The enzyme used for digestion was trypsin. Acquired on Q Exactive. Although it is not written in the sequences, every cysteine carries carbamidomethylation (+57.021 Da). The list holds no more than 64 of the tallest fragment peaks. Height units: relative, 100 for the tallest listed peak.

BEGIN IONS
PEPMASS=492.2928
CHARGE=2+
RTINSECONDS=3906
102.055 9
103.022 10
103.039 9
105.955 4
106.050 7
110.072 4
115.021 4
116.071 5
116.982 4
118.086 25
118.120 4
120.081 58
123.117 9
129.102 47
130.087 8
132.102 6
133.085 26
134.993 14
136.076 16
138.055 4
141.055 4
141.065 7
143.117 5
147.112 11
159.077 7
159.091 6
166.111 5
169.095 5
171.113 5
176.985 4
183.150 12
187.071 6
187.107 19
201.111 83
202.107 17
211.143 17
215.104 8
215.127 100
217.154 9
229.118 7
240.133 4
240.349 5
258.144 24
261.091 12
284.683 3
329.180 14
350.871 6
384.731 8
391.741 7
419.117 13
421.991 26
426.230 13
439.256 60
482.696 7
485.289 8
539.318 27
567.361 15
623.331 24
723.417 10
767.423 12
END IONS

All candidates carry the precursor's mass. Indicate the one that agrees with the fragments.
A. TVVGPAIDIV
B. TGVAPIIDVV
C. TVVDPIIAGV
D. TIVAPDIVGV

Option B. Matched fragment ions of the b and y series: 1 for A, 8 for B, 1 for C and 1 for D.

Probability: 99%
Marked peaks:
118.086: y1
141.065: b2-18
159.077: b2
217.154: y2
240.133: b3-18
258.144: b3
329.180: b4
426.230: b5
539.318: b6
767.423: b8